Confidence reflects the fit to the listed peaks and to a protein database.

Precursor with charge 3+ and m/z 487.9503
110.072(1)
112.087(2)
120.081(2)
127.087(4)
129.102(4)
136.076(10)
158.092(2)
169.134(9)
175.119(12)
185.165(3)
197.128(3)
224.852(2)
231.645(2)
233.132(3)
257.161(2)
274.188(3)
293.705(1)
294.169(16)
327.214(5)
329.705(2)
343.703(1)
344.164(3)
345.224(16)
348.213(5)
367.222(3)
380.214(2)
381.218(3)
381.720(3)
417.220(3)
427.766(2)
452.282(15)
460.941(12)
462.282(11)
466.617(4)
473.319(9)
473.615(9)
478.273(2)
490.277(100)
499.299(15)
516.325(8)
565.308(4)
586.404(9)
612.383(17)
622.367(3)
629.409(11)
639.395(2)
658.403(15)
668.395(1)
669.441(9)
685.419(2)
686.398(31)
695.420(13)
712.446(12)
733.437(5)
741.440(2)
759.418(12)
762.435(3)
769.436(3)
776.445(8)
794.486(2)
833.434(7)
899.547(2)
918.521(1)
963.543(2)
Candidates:
1. RIGYPVM(+15.99)IK(+43.01)AVR (confidence 90%)
PTMs: oxidation on M7 and carbamylation on K9
Intensity explained: 71%
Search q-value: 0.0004
Precursor neutral mass: 1460.829 Da
Identified fragments: b4 at 490.277, b6 at 686.398, y5-NH3 at 612.383, b5 2+ at 294.169, y3 at 345.224, a6 at 658.403, y4-NH3 at 499.299, y6-NH3 at 759.418, y1 at 175.119, y6-CH4SO at 712.446, y5 at 629.409, a4 at 462.282, immonium Y at 136.076, int PV-CO at 169.134, y6 at 776.445, y4 at 516.325, b7 at 833.434, b3 at 327.214, p-CH4SO 3+ at 466.617, b2-NH3 2+ at 127.087, b7 2+ at 417.220, y2 at 274.188, int PV at 197.128, b7-CH4SO at 769.436, int PVM(+15.99) at 344.164, y6-NH3 2+ at 380.214, y8-NH3 2+ at 478.273, y1-NH3 at 158.092, y2-NH3 at 257.161, immonium R-NH3 at 112.087, b6 2+ at 343.703

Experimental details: The material is from Homo sapiens. Experimental condition: strain: SH-SY5Y; material: cells; genotype: stably expressing Tau minigene; treatment: Tau minigene pre-mRNA probe pull-down; extract: RNA antisense purification after UV crosslinking. Proteolysis was carried out with trypsin. Instrument = Q Exactive HF; fragmentation = HCD.